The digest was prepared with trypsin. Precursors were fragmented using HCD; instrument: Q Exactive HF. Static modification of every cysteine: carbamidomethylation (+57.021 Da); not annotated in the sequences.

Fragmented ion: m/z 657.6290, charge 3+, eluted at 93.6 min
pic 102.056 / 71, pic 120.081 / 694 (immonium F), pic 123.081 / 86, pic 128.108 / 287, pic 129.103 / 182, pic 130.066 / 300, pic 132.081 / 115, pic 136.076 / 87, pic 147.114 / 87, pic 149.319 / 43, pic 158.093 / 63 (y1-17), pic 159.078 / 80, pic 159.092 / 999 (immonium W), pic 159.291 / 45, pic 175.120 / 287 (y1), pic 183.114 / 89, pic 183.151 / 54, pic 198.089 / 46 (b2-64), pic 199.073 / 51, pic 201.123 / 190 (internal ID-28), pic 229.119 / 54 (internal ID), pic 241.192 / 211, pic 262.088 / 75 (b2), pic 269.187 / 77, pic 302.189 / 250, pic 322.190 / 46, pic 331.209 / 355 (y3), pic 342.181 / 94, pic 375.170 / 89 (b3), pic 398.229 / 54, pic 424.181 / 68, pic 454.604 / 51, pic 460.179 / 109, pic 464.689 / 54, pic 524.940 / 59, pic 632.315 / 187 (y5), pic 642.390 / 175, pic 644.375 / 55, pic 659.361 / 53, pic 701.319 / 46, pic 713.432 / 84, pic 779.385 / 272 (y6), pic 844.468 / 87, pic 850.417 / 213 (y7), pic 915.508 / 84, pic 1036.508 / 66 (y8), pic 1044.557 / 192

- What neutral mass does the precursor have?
  In daltons, 1969.865, from (m/z − 1.00728) × 3.

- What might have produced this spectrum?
  1. M[Oxidation]NIDTDTQWAFWDGVR - 99%